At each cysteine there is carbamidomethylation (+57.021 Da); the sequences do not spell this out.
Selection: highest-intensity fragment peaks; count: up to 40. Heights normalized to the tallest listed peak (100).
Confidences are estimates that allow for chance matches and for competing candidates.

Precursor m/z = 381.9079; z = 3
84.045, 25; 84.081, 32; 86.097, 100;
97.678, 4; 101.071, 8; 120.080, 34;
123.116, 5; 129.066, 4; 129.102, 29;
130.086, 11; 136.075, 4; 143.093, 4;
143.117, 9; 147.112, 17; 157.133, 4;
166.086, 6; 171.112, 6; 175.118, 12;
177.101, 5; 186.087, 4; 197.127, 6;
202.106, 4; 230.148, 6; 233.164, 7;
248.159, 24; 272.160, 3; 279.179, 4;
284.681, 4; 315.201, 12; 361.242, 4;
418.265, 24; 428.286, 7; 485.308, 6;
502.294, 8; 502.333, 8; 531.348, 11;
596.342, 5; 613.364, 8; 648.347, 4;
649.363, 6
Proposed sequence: KSVLGQLGITK
Estimated confidence: confident, 99%
PTMs: none | Molecular formula: C51H94N14O15 | Theoretical neutral mass: 1142.7023 Da | Mass error: -0.4 ppm | Matched intensity: 73% | Observed mass: 1142.702 Da | Residues the ladder does not order: K1-V3
Peaks accounted for: 84.045 is imm. Q-NH3, 84.081 is imm. K-NH3, 86.097 is imm. L/I, 101.071 is imm. Q, 129.102 is y1-H2O, 130.086 is y1-NH3, 143.117 is int LG-CO, 147.112 is y1, 171.112 is int LG, 186.087 is int GQ, 230.148 is y2-H2O, 248.159 is y2, 272.160 is int GIT, 315.201 is b3, 361.242 is y3, 418.265 is y4, 428.286 is b4, 485.308 is b5, 531.348 is y5, 596.342 is b6-NH3, 613.364 is b6

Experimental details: The origin of the sample is Homo sapiens. Conditions of this sample: material: dental calculus (archaeological). Proteolysis: trypsin. Instrument and fragmentation method: Q Exactive Plus, HCD.